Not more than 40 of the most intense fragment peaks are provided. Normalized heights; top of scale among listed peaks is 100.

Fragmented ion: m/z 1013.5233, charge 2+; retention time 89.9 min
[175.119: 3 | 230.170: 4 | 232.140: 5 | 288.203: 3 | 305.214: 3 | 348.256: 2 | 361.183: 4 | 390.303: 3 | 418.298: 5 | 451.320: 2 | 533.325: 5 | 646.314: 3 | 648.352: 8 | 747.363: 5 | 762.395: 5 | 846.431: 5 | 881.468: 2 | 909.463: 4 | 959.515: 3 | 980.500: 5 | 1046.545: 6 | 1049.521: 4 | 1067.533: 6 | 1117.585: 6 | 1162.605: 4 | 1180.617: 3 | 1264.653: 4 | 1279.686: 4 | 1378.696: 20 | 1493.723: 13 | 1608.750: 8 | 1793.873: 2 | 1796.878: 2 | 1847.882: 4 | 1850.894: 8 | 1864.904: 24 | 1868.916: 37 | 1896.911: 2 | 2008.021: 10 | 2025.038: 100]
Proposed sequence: (+304.21)-LDDNFASIVTGVEEGR (prob. 99%)
Calculated monoisotopic mass: 2025.0339 Da | Explained intensity: 42% | Precursor neutral mass: 2025.032 Da
Peak annotations:
| m/z | ion |
|---|---|
| 175.119 | y1+ +R |
| 232.140 | y2+ +G |
| 361.183 | y3+ +E |
| 646.314 | y6+ +GVE |
| 747.363 | y7+ +T |
| 846.431 | y8+ +V |
| 959.515 | y9+ +I |
| 1046.545 | y10+ +S |
| 1117.585 | y11+ +A |
| 1264.653 | y12+ +F |
| 1378.696 | y13+ +N |
| 1493.723 | y14+ +D |
| 1608.750 | y15+ +D |
| 418.298 | b1+ +(+304.21)-L |
| 533.325 | b2+ +D |
| 648.352 | b3+ +D |
| 762.395 | b4+ +N |
| 909.463 | b5+ +F |
| 980.500 | b6+ +A |
| 1067.533 | b7+ +S |
| 1180.617 | b8+ +I |
| 1279.686 | b9+ +V |
| 1049.521 | b7-H2O+ |
| 1162.605 | b8-H2O+ |
| 390.303 | a1+ |
| 881.468 | a5+ |
| 305.214 | tag ion |

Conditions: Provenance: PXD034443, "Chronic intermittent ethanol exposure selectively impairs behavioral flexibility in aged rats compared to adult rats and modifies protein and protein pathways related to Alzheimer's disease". The biological source of the sample is Rattus norvegicus. Conditions of this sample: material: hippocampus; time: aged (70 weeks old at start); tmt mix: ethanol gavage and water gavage rats; fraction: 20. Proteins were subjected to digestion with trypsin. What were the spectra measured on? Q Exactive HF.